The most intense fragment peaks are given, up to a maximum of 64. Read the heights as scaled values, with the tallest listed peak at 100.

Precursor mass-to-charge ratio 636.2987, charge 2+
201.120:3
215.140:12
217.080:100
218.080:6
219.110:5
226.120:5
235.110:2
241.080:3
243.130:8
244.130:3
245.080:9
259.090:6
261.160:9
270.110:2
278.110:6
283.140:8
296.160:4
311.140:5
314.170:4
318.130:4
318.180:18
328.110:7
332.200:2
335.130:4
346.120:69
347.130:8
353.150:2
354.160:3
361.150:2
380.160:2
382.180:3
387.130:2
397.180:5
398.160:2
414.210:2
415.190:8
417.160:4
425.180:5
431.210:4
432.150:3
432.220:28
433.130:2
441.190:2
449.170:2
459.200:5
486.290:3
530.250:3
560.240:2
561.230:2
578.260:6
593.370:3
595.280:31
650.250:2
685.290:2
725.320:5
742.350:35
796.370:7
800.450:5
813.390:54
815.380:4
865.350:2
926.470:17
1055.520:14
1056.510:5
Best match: SEEIAFYNGNK
ID confidence: 0.99
PTMs: none; Formula: C56H82N14O20; Monoisotopic mass: 1270.5830 Da; Precursor error: -0.1 ppm; Share of listed intensity explained: 76%; Bonds covered: 8 of 10; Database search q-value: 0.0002; Organism: Rattus norvegicus; Peptide ends: one end was not made by the enzyme
Peaks accounted for:
201.120:3 unassigned
215.140:12 unassigned
217.080:100 b2
218.080:6 unassigned
219.110:5 unassigned
226.120:5 unassigned
235.110:2 unassigned
241.080:3 int. EE-H2O
243.130:8 unassigned
244.130:3 y2-NH3
245.080:9 unassigned
259.090:6 int. EE
261.160:9 y2
270.110:2 unassigned
278.110:6 unassigned
283.140:8 unassigned
296.160:4 int. EIA-H2O
311.140:5 int. FY
314.170:4 int. EIA
318.130:4 a3
318.180:18 y3
328.110:7 b3-H2O
332.200:2 unassigned
335.130:4 unassigned
346.120:69 b3
347.130:8 unassigned
353.150:2 unassigned
354.160:3 unassigned
361.150:2 unassigned
380.160:2 unassigned
382.180:3 unassigned
387.130:2 unassigned
397.180:5 unassigned
398.160:2 unassigned
414.210:2 y4-H2O
415.190:8 y4-NH3
417.160:4 unassigned
425.180:5 int. FYN
431.210:4 a4
432.150:3 unassigned
432.220:28 y4
433.130:2 unassigned
441.190:2 b4-H2O
449.170:2 unassigned
459.200:5 b4
486.290:3 unassigned
530.250:3 b5
560.240:2 unassigned
561.230:2 unassigned
578.260:6 y5-NH3
593.370:3 unassigned
595.280:31 y5
650.250:2 unassigned
685.290:2 unassigned
725.320:5 y6-NH3
742.350:35 y6
796.370:7 y7-NH3
800.450:5 unassigned
813.390:54 y7
815.380:4 unassigned
865.350:2 unassigned
926.470:17 y8
1055.520:14 y9
1056.510:5 unassigned

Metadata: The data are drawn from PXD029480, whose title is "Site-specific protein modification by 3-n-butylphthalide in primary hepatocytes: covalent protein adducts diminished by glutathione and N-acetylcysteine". Source organism: Rattus norvegicus. Proteins were cut into peptides with trypsin. Instrument of acquisition: Q Exactive HF-X.